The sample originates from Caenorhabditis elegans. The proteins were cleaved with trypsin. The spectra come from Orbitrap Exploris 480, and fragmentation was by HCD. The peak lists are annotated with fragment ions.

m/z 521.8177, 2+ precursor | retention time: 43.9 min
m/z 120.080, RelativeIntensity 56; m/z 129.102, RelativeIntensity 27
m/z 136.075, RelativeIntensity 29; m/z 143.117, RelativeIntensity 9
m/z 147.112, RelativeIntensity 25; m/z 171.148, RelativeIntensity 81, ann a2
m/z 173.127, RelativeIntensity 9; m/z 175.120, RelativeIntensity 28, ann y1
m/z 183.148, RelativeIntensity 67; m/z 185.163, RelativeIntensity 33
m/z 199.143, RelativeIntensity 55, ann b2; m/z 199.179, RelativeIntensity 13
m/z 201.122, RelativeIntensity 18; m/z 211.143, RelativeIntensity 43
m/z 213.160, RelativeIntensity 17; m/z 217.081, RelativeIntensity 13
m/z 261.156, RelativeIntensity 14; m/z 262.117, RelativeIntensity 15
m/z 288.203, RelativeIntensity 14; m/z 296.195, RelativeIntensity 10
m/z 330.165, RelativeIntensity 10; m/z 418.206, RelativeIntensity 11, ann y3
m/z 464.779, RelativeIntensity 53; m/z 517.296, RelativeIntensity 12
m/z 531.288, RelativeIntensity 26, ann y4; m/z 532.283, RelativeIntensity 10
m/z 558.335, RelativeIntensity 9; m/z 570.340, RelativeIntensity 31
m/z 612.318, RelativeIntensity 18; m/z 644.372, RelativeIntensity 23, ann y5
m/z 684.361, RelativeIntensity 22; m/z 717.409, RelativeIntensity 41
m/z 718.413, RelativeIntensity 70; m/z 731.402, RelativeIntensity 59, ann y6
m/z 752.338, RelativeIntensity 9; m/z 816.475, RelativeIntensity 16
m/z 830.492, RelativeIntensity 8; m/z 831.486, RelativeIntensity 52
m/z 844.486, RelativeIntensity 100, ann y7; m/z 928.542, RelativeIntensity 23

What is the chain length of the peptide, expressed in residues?
Residue count: 9.

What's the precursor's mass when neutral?
M = (m/z − 1.00728) × 2 = 1041.621 Da.

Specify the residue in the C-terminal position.
Residue: arginine (R).

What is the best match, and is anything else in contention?
VVLSLLENR, probability 99%